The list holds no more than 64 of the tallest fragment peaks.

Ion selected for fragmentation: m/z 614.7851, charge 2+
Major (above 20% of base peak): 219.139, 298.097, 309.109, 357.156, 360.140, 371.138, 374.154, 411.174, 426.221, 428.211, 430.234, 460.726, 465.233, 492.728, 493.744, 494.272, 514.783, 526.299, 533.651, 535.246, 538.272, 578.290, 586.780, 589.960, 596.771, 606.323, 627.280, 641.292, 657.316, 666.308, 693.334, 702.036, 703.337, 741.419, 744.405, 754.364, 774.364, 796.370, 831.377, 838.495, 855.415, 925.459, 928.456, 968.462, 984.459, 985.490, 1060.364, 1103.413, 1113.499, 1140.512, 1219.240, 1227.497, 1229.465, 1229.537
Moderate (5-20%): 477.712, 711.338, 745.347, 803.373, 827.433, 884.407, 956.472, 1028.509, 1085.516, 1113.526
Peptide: LC[Carbamidomethyl]HFPVTEEP (confidence 98%)
Formula: C55H81N13O17S
Precursor error: -3.1 ppm
Intensity explained: 18%
Organism: Mus musculus
Measured neutral mass: 1227.556 Da
Residues the ladder does not order: L1-V6
Peaks accounted for: 374.154: y3; 428.211: b7++; 492.728: b8++; 754.364: b6; 855.415: b7; 984.459: b8; 1113.499: b9

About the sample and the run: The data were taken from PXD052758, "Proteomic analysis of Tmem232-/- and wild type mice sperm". Taxonomy: Mus musculus. Proteolysis: trypsin. Spectra were acquired on timsTOF Pro. Fragment m/z values are singly charged equivalents where a charge could be assigned, and as recorded otherwise.